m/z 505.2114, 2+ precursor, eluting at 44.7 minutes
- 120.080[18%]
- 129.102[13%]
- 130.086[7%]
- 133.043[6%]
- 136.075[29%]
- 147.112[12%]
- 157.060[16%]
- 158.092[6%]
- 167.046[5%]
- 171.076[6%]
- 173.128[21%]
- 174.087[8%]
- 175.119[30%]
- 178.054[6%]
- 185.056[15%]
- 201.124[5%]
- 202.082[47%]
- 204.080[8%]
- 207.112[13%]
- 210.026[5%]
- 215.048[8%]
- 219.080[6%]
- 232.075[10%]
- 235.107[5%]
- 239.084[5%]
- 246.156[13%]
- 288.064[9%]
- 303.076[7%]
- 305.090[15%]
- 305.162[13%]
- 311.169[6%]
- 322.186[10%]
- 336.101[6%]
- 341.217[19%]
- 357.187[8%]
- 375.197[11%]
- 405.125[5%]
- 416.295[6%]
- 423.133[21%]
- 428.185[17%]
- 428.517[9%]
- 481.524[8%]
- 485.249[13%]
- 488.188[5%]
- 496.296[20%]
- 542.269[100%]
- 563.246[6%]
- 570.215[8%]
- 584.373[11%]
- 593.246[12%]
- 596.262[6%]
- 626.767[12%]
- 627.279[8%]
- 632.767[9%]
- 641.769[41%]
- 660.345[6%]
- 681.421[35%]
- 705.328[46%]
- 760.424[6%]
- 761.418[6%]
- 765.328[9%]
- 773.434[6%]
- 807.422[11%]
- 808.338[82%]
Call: SNCYGYFR
Certainty: 99%
Mods: none
Protein match: Regenerating islet-derived protein 4 (REG4, Q9BYZ8)
Position in protein: 39-46
Organism: Homo sapiens
Residues whose order the peaks leave open: S1-N2
What each peak is:
120.080  imm(F)
136.075  imm(Y)
158.092  y1-NH3
174.087  a2
175.119  y1
185.056  b2-NH3
202.082  b2
288.064  b3-NH3
305.090  b3
305.162  y2-NH3
322.186  y2
485.249  y3
542.269  y4
705.328  y5
808.338  y6

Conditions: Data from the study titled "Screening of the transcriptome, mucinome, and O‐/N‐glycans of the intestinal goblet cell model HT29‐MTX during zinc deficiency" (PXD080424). Sampled organism(s): Homo sapiens. The enzyme used for digestion was trypsin. Spectra were acquired by HCD fragmentation; the instrument was Orbitrap Eclipse.